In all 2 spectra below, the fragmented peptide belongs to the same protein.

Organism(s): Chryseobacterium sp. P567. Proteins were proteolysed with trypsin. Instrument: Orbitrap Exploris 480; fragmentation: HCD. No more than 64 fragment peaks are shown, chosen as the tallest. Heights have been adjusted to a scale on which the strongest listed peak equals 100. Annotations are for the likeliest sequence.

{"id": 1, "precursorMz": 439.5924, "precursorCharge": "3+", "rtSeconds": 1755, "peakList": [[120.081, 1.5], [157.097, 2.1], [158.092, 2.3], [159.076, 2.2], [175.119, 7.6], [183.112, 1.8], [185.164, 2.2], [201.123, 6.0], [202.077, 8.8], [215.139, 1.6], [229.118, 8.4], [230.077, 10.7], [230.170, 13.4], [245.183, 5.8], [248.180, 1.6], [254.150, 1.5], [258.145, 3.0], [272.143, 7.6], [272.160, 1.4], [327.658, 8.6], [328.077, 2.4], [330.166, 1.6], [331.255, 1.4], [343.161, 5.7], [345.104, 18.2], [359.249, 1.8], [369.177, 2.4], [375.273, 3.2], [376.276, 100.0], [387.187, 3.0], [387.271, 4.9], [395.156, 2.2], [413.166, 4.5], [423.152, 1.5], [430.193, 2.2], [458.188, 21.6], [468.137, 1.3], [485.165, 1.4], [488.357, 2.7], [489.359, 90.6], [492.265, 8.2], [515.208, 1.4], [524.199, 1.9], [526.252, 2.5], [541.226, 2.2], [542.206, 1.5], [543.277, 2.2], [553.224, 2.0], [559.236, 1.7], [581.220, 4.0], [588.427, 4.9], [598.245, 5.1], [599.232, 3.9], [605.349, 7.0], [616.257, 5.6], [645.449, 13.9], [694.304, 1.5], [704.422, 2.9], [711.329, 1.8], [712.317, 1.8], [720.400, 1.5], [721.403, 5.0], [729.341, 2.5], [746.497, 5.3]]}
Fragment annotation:
m/z 376.276: y1
m/z 489.359: y2
m/z 245.183: y2²⁺
m/z 588.427: y3
m/z 645.449: y4
m/z 746.497: y5
m/z 229.118: b2
m/z 343.161: b3
m/z 458.188: b4
m/z 729.341: b7
m/z 359.249: y1-NH3
m/z 711.329: b7-H2O
m/z 712.317: b7-NH3
m/z 201.123: a2
m/z 430.193: a4
m/z 157.097: GV internal
m/z 159.076: TG internal
m/z 215.139: IT internal
m/z 230.077: DN internal
m/z 254.150: ITG-H2O internal
m/z 258.145: TGV internal
m/z 272.160: ITG internal
m/z 330.166: DIT internal
m/z 345.104: DND internal
m/z 387.187: DITG internal
m/z 230.170: cleaved tag
Peptide candidates: {"IDNDITGVLK[+229.1629]": "99%"}

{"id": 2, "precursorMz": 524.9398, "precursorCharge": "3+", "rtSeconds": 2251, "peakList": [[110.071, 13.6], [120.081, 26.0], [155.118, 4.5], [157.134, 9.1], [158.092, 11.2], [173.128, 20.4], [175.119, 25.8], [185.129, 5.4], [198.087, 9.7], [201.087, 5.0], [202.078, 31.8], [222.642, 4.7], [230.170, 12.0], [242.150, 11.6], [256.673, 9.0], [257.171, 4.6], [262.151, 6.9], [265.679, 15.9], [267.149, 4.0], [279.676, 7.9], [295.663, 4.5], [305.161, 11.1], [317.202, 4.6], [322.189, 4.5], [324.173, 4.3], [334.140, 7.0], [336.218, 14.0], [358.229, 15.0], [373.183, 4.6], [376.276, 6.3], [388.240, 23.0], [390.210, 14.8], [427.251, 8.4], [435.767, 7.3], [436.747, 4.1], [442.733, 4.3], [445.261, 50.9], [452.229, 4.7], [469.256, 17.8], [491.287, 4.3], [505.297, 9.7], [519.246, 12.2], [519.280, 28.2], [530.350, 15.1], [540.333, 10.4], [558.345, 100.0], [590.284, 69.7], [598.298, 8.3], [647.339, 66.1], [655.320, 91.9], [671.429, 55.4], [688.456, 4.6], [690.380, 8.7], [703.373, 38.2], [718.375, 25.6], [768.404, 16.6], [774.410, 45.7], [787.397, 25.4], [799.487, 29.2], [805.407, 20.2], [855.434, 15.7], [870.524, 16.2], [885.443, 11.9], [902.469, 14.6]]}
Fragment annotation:
m/z 175.119: y1
m/z 322.189: y2
m/z 469.256: y3
m/z 598.298: y4
m/z 655.320: y5
m/z 768.404: y6
m/z 855.434: y7
m/z 317.202: b1
m/z 388.240: b2
m/z 519.280: b3
m/z 647.339: b5
m/z 718.375: b6
m/z 805.407: b7
m/z 158.092: y1-NH3
m/z 305.161: y2-NH3
m/z 452.229: y3-NH3
m/z 787.397: b7-H2O
m/z 491.287: a3
m/z 690.380: a6
m/z 334.140: GEF internal
m/z 120.081: immonium F
m/z 230.170: cleaved tag
Peptide candidates: {"[+229.1629]-SAMAGASIGEFFR": "99%"}

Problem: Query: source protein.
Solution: ATP synthase subunit alpha (atpA, A0A411DI82, Chryseobacterium indologenes).

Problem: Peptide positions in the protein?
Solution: SAMAGASIGEFFR (245-257), IDNDITGVLK (505-514).

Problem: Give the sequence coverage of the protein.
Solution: That is 23 of 525 residues, so 4%.